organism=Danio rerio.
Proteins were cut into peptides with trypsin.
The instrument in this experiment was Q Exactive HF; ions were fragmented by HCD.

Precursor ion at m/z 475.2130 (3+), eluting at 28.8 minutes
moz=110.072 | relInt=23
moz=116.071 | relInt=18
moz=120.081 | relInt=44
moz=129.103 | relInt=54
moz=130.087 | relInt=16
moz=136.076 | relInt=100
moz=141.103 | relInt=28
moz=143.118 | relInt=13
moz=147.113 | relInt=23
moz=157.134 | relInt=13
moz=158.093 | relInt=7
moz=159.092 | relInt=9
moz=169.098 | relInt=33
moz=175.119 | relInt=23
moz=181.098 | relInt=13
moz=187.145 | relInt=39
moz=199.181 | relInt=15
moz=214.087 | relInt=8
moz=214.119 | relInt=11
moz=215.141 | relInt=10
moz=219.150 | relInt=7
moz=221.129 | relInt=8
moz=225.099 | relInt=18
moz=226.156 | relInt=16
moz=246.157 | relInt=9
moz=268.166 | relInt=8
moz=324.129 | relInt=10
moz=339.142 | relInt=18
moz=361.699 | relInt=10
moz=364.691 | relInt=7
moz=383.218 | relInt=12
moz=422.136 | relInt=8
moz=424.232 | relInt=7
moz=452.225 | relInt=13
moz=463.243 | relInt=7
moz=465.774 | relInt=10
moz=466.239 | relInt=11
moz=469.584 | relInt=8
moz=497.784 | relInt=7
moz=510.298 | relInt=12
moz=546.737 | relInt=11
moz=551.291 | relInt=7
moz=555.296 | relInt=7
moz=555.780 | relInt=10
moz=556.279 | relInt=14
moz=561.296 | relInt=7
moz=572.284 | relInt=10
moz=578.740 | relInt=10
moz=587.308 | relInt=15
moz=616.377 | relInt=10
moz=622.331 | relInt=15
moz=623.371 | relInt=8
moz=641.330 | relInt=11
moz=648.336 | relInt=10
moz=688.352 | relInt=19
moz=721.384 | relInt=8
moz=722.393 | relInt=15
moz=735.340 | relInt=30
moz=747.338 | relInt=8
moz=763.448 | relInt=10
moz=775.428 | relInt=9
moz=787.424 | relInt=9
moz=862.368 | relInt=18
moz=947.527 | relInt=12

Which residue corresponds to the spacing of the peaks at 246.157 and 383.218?
Here the gap is 137.061, a match for histidine (H) with its residue mass of 137.059.

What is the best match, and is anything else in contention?
* PAVFM[+15.9949]DC[+57.0215]GFHAR 99%

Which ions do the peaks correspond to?
imm. H at 110.072, imm. F at 120.081, a2 at 141.103, y1-17 at 158.093, b2 at 169.098, y1 at 175.119, y2 at 246.157, b3 at 268.166, y3 at 383.218, y9-64(2+) at 546.737, y9(2+) at 578.740, y5 at 587.308, y6 at 747.338, y7 at 862.368

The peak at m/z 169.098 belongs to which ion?
m/z 169.098 represents b2, namely the first 2 residues (PA), charge 1+.

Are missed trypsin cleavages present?
No missed sites.

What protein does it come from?
Carboxypeptidase B (cpb1, F1QJN9), residues 166 to 177.

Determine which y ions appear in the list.
y1, y2, y3, y5, y6, y7 and y9.